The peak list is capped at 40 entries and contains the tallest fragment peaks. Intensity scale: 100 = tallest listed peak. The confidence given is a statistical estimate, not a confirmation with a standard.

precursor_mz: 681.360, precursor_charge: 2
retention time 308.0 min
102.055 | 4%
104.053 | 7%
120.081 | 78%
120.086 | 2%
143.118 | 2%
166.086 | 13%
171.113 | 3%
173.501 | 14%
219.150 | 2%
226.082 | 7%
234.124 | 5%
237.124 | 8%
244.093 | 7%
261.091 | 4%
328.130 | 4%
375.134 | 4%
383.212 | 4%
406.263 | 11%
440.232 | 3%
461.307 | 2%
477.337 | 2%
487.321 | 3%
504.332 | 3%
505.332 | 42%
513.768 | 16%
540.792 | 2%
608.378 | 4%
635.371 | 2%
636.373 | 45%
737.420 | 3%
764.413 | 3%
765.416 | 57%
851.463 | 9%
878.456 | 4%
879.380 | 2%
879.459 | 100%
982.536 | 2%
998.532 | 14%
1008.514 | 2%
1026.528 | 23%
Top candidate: (tmtpro)-TVMENFVAF
Match confidence: 99%
Next best: none
Chemical formula: C57[13C]7H97N11[15N]2O17S | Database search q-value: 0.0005 | Protein: Albumin (ALB, P02769) | Location: 569-577 | Taxon: Bos taurus | Termini: one end was not made by the enzyme | Order not fixed by the main ion series: none
Peak annotations:
m/z 166.086: y1 +F
m/z 237.124: y2 +A
m/z 406.263: b1 +(tmtpro)-T
m/z 505.332: b2 +V
m/z 636.373: b3 +M
m/z 765.416: b4 +E
m/z 879.459: b5 +N
m/z 1026.528: b6 +F
m/z 487.321: b2-H2O
m/z 1008.514: b6-H2O
m/z 477.337: a2
m/z 608.378: a3
m/z 737.420: a4
m/z 851.463: a5
m/z 998.532: a6
m/z 143.118: int(VA-CO)
m/z 171.113: int(VA)
m/z 226.082: int(EN-H2O)
m/z 244.093: int(EN)
m/z 261.091: int(ME)
m/z 375.134: int(MEN)
m/z 102.055: immonium E
m/z 104.053: immonium M
m/z 120.081: immonium F

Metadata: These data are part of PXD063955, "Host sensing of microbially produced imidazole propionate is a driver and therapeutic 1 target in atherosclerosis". The sample is from Mus musculus. Digestion was done with trypsin. Measured on Orbitrap Fusion (HCD).